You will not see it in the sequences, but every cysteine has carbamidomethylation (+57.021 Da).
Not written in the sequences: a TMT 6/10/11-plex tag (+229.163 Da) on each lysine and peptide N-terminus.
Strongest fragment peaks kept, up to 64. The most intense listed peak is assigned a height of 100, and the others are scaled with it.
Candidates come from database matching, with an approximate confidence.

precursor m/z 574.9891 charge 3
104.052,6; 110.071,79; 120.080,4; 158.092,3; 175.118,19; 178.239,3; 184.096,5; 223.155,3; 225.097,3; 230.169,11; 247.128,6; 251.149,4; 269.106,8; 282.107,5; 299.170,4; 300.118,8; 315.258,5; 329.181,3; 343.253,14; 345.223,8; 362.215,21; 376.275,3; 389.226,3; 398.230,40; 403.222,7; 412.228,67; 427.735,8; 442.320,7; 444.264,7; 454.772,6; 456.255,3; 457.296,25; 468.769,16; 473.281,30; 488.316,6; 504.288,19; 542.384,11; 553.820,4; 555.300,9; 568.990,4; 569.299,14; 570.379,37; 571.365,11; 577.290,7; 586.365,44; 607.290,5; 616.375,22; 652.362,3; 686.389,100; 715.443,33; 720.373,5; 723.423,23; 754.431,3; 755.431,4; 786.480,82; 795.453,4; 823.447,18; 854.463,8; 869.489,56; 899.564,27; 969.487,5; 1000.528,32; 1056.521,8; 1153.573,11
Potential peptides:
  LNLPSDMHIQGLR 99%
Modifications: only the fixed ones
Elemental formula: C72[13C]4H128N21[15N]O21S
Mass error: +0.3 ppm
Protein match: Carbonic anhydrase (CA12, A0ABI7ZJ38)
Position in protein: 97-109
Taxon: Felis catus
Measured neutral mass: 1721.945 Da
Fragment matches:
175.12 → y1
345.22 → y3
473.28 → y4
586.37 → y5
723.42 → y6
362.22 → y6^2+
854.46 → y7
427.74 → y7^2+
969.49 → y8
1056.52 → y9
1153.57 → y10
577.29 → y10^2+
343.25 → b1
457.30 → b2
570.38 → b3
869.49 → b6
1000.53 → b7
569.30 → b8^2+
158.09 → y1-17
456.26 → y4-17
315.26 → a1
542.38 → a3
223.16 → internal-HI-28
251.15 → internal-HI
269.11 → internal-MH
282.11 → internal-PSD-18
299.17 → internal-IQG
300.12 → internal-PSD
104.05 → M immonium
110.07 → H immonium
230.17 → intact tag

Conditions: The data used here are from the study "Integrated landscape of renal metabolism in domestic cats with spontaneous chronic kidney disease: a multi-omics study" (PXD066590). The sample comes from Felis catus. Sample details: material: kidney cortex. Protein cleavage by trypsin. Instrument for these spectra: Orbitrap Fusion Lumos.